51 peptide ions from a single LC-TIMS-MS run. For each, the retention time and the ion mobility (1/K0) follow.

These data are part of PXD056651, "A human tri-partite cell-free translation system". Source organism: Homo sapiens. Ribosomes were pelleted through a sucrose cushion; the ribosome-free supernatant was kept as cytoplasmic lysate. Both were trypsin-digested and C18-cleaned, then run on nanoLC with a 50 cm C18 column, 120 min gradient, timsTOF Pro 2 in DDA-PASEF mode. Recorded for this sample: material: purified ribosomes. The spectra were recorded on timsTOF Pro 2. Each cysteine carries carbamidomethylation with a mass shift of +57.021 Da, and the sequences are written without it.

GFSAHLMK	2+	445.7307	30.2	0.822
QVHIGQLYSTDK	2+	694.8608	39.4	0.964
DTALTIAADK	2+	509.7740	42.9	0.832
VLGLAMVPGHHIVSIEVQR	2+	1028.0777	75.2	1.296
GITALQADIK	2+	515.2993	53.7	0.835
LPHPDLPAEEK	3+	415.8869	40.9	0.704
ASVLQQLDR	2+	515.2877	49.3	0.823
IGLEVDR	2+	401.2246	39.3	0.735
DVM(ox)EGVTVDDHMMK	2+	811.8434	44.6	1.075
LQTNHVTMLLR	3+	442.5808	50.9	0.791
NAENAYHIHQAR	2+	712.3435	11.7	0.994
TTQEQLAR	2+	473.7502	12.6	0.791
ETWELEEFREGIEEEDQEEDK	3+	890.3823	77.3	0.957
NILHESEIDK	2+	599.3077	28.3	0.900
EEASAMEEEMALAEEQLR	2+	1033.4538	89.1	1.151
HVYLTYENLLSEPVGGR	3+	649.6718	78.4	0.947
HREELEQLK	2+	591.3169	14.9	0.896
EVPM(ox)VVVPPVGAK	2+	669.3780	68.7	0.950
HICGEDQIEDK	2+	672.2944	18.4	0.934
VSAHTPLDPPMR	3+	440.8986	39.7	0.774
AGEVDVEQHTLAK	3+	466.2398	28.0	0.750
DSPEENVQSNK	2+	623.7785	12.5	0.885
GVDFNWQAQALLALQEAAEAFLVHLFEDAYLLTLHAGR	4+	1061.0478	107.8	1.208
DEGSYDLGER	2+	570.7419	29.6	0.852
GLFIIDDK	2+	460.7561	72.4	0.797
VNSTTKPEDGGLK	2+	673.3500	13.2	0.954
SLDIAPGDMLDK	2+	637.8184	72.8	0.934
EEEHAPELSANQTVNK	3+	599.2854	28.0	0.781
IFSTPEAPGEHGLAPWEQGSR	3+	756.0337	70.0	0.906
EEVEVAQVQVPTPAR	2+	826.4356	64.1	1.055
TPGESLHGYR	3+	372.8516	18.4	0.722
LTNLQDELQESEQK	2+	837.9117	52.8	1.051
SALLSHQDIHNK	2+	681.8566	16.8	0.985
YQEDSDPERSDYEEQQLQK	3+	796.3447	30.6	0.898
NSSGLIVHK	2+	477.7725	16.6	0.797
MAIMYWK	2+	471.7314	68.6	0.786
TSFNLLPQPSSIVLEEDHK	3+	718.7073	88.3	0.956
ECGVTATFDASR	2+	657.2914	40.3	0.934
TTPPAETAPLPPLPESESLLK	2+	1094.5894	92.4	1.213
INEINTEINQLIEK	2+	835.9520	81.6	1.058
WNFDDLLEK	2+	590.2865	91.0	0.882
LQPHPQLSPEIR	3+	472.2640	42.6	0.841
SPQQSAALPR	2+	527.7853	22.4	0.859
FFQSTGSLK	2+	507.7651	40.2	0.835
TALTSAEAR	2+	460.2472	52.4	0.772
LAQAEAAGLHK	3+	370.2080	18.5	0.706
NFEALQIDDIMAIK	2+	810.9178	102.1	1.051
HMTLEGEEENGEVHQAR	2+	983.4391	21.8	1.158
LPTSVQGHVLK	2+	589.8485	35.3	0.923
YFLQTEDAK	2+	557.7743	41.9	0.875
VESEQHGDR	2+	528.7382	2.3	0.803